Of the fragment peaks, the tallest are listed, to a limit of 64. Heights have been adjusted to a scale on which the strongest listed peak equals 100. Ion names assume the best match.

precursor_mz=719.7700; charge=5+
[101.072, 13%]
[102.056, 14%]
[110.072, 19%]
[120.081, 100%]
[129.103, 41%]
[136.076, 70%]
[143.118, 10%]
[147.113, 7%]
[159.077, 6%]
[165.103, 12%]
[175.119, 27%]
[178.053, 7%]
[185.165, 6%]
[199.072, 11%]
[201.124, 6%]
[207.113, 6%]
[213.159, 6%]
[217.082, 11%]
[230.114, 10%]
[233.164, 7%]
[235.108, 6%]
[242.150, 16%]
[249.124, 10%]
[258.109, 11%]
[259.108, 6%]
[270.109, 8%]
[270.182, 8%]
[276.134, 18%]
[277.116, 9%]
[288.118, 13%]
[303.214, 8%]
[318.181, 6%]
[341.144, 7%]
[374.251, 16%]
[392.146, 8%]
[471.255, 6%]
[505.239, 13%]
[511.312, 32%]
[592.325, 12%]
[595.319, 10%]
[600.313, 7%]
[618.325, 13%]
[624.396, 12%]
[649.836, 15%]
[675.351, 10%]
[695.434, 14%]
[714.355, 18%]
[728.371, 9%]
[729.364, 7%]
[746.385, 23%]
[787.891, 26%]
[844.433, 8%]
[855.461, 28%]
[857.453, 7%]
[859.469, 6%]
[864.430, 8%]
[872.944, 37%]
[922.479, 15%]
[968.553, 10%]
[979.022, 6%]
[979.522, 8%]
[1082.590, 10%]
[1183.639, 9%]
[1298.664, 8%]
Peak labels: 175.119 is y1, 303.214 is y2, 374.251 is y3, 511.312 is y4, 624.396 is y5, 695.434 is y6, 855.461 is y7, 968.553 is y8, 1082.590 is y9, 1183.639 is y10, 592.325 is y10 2+, 1298.664 is y11, 649.836 is y11 2+, 714.355 is y12 2+, 787.891 is y13 2+, 844.433 is y14 2+, 872.944 is y15 2+, 922.479 is y16 2+, 979.022 is y17 2+, 276.134 is b2, 505.239 is b5, 618.325 is b6, 675.351 is b7, 746.385 is b8, 859.469 is b9, 864.430 is y15-NH3 2+, 259.108 is b2-NH3, 600.313 is b6-H2O, 728.371 is b8-H2O, 729.364 is b8-NH3, 159.077 is internal SA, 185.165 is internal LV-CO, 199.072 is internal SE-H2O, 207.113 is internal AY-CO, 213.159 is internal LV, 217.082 is internal SE, 230.114 is internal SAA, 235.108 is internal AY, 242.150 is internal LQ, 249.124 is internal FE-CO, 258.109 is internal QE, 270.109 is internal EAS-H2O, 270.182 is internal LVG, 277.116 is internal FE, 288.118 is internal EAS, 318.181 is internal GLF, 392.146 is internal FED, 101.072 is imm. Q, 102.056 is imm. E, 110.072 is imm. H, 120.081 is imm. F, 136.076 is imm. Y, 979.522 is y17 2+ isotope
Candidates, best first:
  FQSAAIGALQEASEAYLVGLFEDTNLC[Carbamidomethyl]AIHAKR picked at isotope +1 (0.90)
Mods: carbamidomethylation on C27 | Calculated mass: 3592.7984 Da | Bonds covered: 23 of 32 | From protein: Histone H3.3 (H3-3A, P84243) | Location: 85-117 | Taxon: Homo sapiens | Residues the ladder does not order: F1-Q2, S3-A5, Q10-Y16

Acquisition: The sample comes from Homo sapiens. Experimental condition: material: peripheral blood mononuclear cells; treatment: inflammatory stimulation; extract: cytoplasmic protein fraction; method: Q Exactive, shotgun LC-MS/MS. The peptides result from digestion with trypsin. Tandem mass spectra were obtained by HCD.